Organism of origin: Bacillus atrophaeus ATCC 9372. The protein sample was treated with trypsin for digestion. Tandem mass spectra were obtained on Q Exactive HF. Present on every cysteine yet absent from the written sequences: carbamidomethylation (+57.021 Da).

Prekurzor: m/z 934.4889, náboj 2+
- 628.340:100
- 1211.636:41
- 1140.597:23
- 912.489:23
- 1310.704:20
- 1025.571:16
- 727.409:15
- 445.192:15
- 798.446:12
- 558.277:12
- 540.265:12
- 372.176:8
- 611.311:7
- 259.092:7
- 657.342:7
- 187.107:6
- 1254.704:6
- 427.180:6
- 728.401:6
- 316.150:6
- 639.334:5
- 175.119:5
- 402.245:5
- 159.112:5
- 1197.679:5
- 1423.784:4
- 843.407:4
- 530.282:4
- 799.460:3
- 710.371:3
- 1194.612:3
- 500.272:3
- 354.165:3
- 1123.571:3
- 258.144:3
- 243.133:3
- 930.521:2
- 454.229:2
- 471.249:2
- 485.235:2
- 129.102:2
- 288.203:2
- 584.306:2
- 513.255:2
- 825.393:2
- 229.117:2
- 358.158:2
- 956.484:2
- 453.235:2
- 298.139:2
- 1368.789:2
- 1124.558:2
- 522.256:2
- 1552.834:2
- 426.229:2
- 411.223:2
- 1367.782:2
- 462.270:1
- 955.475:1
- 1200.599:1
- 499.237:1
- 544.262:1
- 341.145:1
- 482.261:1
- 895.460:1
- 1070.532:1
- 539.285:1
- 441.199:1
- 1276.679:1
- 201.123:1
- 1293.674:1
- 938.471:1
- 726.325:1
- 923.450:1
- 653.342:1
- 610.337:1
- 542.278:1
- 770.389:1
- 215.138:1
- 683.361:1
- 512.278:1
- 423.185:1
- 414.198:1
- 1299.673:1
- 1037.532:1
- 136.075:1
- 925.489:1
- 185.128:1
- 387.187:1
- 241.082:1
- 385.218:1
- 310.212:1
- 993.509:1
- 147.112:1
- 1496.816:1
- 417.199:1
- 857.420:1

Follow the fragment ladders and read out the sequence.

Precursor neutral mass is 1866.963 Da (m/z 934.4889, charge state 2+).

y series (read from the C-terminus; start 19.018, water plus a proton):
y1 175.119: +156.101 = R
y2 288.203: +113.084 = L/I
y3 402.245: +114.042 = N
y5 628.340: +226.095 = maybe E + P; order not shown
y6 727.409: +99.069 = V
y7 798.446: +71.037 = A
y8 912.489: +114.043 = N
y9 1025.571: +113.082 = L/I
y10 1140.597: +115.026 = D
y11 1211.636: +71.039 = A
y12 1310.704: +99.068 = V
y13 1423.784: +113.080 = L/I
y14 1552.834: +129.050 = E
From the end of the y ladder to the whole peptide (MH+): 315.14 = maybe E + W; order not shown

b ladder, read from the N-terminal end, beginning with a proton (1.007):
b2 187.107: +186.100 = maybe S + V; order not shown
b3 316.150: +129.043 = E
b4 445.192: +129.042 = E
b5 558.277: +113.085 = L/I
b6 657.342: +99.065 = V
b? 843.407: +186.065 = maybe W, or A + D, or E + G; order not shown
b? 956.484: +113.077 = L/I
b? 1070.532: +114.048 = N

These singly charged ions give only part of the sequence: [186.100]EELVADLNAV[226.095]NLR. L stands for leucine or isoleucine, which have the same mass.

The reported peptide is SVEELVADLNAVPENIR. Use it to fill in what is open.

SV weighs 186.100, for the gap of 186.100.
PE weighs 226.095, for the gap of 226.095.
The whole peptide comes to 1866.969 Da, against 1866.963 measured.

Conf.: 0.99
Marked peaks: 159.112 [a2+]; 175.119 [y1+]; 187.107 [b2+]; 201.123 [internal VE-CO]; 215.138 [internal EL-CO]; 229.117 [internal VE]; 241.082 [internal EE-H2O]; 243.133 [internal EL]; 259.092 [internal EE]; 288.203 [y2+]; 298.139 [b3-H2O+]; 316.150 [b3+]; 341.145 [internal PEN]; 354.165 [internal EEL-H2O]; 358.158 [internal VEE]; 372.176 [internal EEL]; 385.218 [y3-NH3+]; 402.245 [y3+]; 414.198 [internal ADLN]; 417.199 [a4+]; 427.180 [b4-H2O+]; 445.192 [b4+]; 454.229 [internal PENI]; 530.282 [a5+]; 540.265 [b5-H2O+]; 558.277 [b5+]; 611.311 [y5-NH3+]; 628.340 [y5+]; 639.334 [b6-H2O+]; 657.342 [b6+]; 710.371 [b7-H2O+]; 727.409 [y6+]; 798.446 [y7+]; 825.393 [b8-H2O+]; 843.407 [b8+]; 895.460 [y8-NH3+]; 912.489 [y8+]; 925.489 [prec-H2O++]; 956.484 [b9+]; 1025.571 [y9+]; 1070.532 [b10+]; 1123.571 [b11-H2O+]; 1140.597 [y10+]; 1194.612 [y11-NH3+]; 1211.636 [y11+]; 1293.674 [y12-NH3+]; 1310.704 [y12+]; 1423.784 [y13+]; 1552.834 [y14+]
Likely co-fragmented peptide: TGVIEIGPGIGALTEQLAK, 2+, precursor 934.03. Ions: 147.112 [y1+]; 258.144 [b3+]; 500.272 [b5+]; 930.521 [y9+]; 1197.679 [y12+]; 1254.704 [y13+]; 1367.782 [y14+]